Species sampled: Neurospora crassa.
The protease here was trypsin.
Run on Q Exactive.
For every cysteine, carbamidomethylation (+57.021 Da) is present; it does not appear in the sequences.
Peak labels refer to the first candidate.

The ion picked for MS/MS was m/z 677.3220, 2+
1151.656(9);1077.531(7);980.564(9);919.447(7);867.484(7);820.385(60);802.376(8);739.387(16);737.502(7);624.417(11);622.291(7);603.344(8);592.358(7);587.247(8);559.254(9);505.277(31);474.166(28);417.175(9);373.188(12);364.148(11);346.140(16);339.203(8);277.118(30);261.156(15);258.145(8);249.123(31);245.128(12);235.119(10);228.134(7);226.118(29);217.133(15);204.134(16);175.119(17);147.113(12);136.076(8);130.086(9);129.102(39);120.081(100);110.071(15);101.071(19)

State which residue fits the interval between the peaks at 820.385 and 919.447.
A gap of 99.062 fits valine (V), residue mass 99.068.

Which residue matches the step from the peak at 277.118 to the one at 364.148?
The step is 87.030; serine (S) has residue mass 87.032 and matches it.

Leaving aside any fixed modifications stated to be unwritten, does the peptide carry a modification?
No reportable modification.

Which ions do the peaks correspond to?
120.081 (imm. F), 129.102 (y1-H2O), 130.086 (y1-NH3), 147.113 (y1), 249.123 (a2), 258.145 (SAV internal), 277.118 (b2), 346.140 (b3-H2O), 364.148 (b3), 417.175 (b4-H2O), 474.166 (PTCD internal), 587.247 (PTCDL internal), 622.291 (y5), 802.376 (y7-H2O), 820.385 (y7), 919.447 (y8), 1077.531 (y10)

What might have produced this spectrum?
* FESAVPTCDLSK (confident)

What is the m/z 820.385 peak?
You are looking at y7 at m/z 820.385, which corresponds to the last 7 residues (PTCDLSK), charge 1+.